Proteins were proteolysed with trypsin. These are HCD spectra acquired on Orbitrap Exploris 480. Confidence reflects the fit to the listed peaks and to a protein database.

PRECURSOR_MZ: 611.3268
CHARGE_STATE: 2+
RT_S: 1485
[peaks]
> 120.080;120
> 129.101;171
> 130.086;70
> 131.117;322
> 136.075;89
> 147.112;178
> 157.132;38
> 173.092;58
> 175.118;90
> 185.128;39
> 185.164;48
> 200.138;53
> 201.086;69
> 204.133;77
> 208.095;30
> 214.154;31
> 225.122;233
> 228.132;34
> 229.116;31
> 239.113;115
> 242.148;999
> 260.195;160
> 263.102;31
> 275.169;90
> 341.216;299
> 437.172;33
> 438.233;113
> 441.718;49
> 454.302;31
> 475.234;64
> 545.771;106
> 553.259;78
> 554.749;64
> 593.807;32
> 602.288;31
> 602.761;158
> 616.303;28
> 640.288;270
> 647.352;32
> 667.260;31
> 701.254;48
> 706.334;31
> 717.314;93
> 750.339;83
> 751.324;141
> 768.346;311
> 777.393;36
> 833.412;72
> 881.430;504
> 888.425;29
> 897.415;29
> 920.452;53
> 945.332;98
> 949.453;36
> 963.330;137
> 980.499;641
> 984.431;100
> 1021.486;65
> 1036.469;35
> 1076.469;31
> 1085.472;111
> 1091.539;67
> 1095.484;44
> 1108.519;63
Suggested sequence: LQVIQSDYAGK
Probability: 0.99
Lower-ranked matches: none
Modifications: none | Chemical formula: C54H88N14O18 | Error: -0.9 ppm | Matched intensity: 63% | Bonds covered: 9 of 10 | Order taken from the database: L1-Q2
Explained peaks: {"y1-18": 129.101, "y1-17": 130.086, "immonium Y": 136.075, "y1": 147.112, "int. QV-28": 200.138, "y2": 204.133, "a2": 214.154, "b2-17": 225.122, "int. QV": 228.132, "b2": 242.148, "y3": 275.169, "b3": 341.216, "y4": 438.233, "b4": 454.302, "y10-18^2": 545.771, "y5": 553.259, "y6": 640.288, "y7-18": 750.339, "y7-17": 751.324, "y7": 768.346, "y8": 881.430, "y9": 980.499, "y10-17": 1091.539}